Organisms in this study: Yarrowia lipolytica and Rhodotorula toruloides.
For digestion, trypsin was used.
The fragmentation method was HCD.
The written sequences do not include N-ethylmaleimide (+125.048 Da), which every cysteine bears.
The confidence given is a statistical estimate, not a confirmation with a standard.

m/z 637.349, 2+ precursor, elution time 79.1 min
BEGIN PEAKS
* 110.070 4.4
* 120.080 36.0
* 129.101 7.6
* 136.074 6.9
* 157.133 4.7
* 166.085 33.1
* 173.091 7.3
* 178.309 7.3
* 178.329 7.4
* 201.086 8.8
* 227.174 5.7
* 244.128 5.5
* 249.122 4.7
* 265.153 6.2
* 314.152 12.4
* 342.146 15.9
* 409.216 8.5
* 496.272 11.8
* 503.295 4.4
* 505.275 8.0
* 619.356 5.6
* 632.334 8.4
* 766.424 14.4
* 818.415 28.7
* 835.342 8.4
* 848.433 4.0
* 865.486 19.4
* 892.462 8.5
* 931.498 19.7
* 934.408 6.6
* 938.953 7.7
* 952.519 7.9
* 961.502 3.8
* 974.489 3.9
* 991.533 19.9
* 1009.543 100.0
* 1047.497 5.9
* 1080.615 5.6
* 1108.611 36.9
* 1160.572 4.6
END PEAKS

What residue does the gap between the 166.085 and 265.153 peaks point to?
It works out to 99.068, which fits valine (V) (residue mass 99.068).

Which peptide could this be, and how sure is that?
  LSAHPIFVSGVF 99%

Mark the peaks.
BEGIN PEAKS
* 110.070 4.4 [imm(H)]
* 120.080 36.0 [imm(F)]
* 129.101 7.6 [unknown]
* 136.074 6.9 [unknown]
* 157.133 4.7 [unknown]
* 166.085 33.1 [y1]
* 173.091 7.3 [unknown]
* 178.309 7.3 [unknown]
* 178.329 7.4 [unknown]
* 201.086 8.8 [unknown]
* 227.174 5.7 [unknown]
* 244.128 5.5 [VSG internal]
* 249.122 4.7 [unknown]
* 265.153 6.2 [y2]
* 314.152 12.4 [unknown]
* 342.146 15.9 [unknown]
* 409.216 8.5 [b4]
* 496.272 11.8 [b10-H2O²⁺]
* 503.295 4.4 [unknown]
* 505.275 8.0 [b10²⁺]
* 619.356 5.6 [b6]
* 632.334 8.4 [unknown]
* 766.424 14.4 [b7]
* 818.415 28.7 [unknown]
* 835.342 8.4 [unknown]
* 848.433 4.0 [unknown]
* 865.486 19.4 [b8]
* 892.462 8.5 [unknown]
* 931.498 19.7 [unknown]
* 934.408 6.6 [unknown]
* 938.953 7.7 [unknown]
* 952.519 7.9 [b9]
* 961.502 3.8 [unknown]
* 974.489 3.9 [unknown]
* 991.533 19.9 [b10-H2O]
* 1009.543 100.0 [b10]
* 1047.497 5.9 [unknown]
* 1080.615 5.6 [a11]
* 1108.611 36.9 [b11]
* 1160.572 4.6 [unknown]
END PEAKS

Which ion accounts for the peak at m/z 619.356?
m/z 619.356 is labelled b6, which refers to the first 6 residues (LSAHPI), charge 1+.

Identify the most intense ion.
That's b10 at m/z 1009.543, in other words the first 10 residues (LSAHPIFVSG), charge 1+.

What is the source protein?
60S ribosomal protein l3 (Rt10032_c17g5922, A0A511KPN8, Rhodotorula toruloides), residues 932 to 943; number of other genes with the same peptide: 2.

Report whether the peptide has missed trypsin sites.
No site was missed.